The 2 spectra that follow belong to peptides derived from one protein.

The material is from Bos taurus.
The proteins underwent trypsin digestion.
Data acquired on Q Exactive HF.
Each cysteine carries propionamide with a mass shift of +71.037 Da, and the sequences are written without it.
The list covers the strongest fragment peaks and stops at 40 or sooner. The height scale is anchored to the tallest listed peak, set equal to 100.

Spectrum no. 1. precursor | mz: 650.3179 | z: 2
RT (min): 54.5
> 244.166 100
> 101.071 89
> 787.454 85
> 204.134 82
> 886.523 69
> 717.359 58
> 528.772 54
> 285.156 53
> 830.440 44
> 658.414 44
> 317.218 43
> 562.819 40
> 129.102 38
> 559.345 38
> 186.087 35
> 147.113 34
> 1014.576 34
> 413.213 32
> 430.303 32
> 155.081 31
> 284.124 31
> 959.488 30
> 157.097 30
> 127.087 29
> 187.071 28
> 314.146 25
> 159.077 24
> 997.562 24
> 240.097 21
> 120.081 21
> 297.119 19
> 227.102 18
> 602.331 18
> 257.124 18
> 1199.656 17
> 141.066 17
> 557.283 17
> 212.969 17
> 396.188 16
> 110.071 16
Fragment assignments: 147.113 y1 +K, 244.166 y2 +P, 602.331 y5 +MNL, 717.359 y6 +D, 830.440 y7 +L, 959.488 y8 +E, 528.772 y9^2 +P, 557.283 y10^2 +G, 187.071 b2 +GE, 129.102 y1-H2O, 159.077 a2, 284.124 internal-EGP
Peptide: GEGPELDMNLPK
ID confidence: 99%
Likely interfering peptide: VGQQVEVELLGK/2 at m/z 649.87, with 157.097 b2, 204.134 y2, 285.156 b3, 317.218 y3, 413.213 b4, 430.303 y4, 559.345 y5, 658.414 y6, 787.454 y7, 886.523 y8, 1014.576 y9, 1199.656 y11

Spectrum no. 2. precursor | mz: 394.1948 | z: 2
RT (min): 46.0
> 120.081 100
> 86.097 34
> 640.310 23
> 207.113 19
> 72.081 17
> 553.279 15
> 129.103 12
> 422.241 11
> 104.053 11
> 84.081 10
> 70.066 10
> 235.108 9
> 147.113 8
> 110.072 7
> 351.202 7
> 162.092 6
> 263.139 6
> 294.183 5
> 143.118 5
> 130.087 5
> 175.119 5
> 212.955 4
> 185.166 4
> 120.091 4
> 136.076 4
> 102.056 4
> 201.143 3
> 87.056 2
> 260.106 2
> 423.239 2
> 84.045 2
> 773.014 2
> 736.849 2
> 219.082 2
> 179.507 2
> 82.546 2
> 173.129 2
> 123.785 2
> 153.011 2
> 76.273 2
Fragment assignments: 147.113 y1 +K, 294.183 y2 +F, 351.202 y3 +G, 422.241 y4 +A, 553.279 y5 +M, 640.310 y6 +S, 235.108 b2 +FS, 129.103 y1-H2O, 130.087 y1-NH3, 207.113 a2, 219.082 internal-SM, 260.106 internal-MAG, 84.081 Imm-K-NH3, 104.053 Imm-M, 120.081 Imm-F
Peptide: FSMAGFK
ID confidence: 99%

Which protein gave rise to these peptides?
AHNAK nucleoprotein (AHNAK, A0A3Q1NE82).